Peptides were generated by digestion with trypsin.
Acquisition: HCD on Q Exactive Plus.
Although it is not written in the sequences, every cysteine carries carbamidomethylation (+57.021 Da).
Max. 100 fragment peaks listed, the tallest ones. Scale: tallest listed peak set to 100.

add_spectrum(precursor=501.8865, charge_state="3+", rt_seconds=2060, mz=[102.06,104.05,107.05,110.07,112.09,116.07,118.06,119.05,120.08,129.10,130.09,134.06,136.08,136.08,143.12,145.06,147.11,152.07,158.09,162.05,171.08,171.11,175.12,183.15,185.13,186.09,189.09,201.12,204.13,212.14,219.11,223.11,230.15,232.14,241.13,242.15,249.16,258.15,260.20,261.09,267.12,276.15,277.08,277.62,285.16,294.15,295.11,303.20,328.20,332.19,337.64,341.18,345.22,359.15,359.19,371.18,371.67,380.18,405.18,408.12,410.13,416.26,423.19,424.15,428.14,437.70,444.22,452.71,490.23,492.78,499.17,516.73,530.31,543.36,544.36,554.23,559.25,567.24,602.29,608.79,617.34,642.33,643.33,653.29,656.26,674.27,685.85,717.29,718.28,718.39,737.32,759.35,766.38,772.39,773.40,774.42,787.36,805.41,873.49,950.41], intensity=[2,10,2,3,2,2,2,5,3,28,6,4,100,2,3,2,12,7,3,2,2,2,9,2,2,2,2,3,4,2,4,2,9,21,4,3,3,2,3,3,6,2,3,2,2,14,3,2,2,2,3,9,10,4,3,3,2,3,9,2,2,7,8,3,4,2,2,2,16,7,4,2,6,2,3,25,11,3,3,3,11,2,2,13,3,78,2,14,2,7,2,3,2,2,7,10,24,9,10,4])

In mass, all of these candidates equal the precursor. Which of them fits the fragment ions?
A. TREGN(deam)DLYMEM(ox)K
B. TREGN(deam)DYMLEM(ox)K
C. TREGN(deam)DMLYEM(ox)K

(A)

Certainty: confident
Interpreted peaks:
- 102.06: imm. E
- 104.05: imm. M
- 112.09: imm. R-17
- 129.10: y1-18
- 130.09: y1-17
- 136.08: imm. Y
- 147.11: y1
- 230.15: y2-64
- 241.13: b2-17
- 261.09: internal-ME
- 267.12: internal-YM-28
- 277.08: internal-EM(ox)
- 277.62: y4(2+)
- 294.15: y2
- 295.11: internal-YM
- 337.64: b6(2+)
- 359.15: y5(2+)
- 359.19: y3-64
- 405.18: y3-18
- 408.12: internal-MEM(ox)
- 423.19: y3
- 424.15: internal-YME
- 444.22: b4
- 490.23: y4-64
- 554.23: y4
- 559.25: b5
- 653.29: y5-64
- 656.26: b6-18
- 674.27: b6
- 717.29: y5
- 766.38: y6-64
- 787.36: b7
- 950.41: b8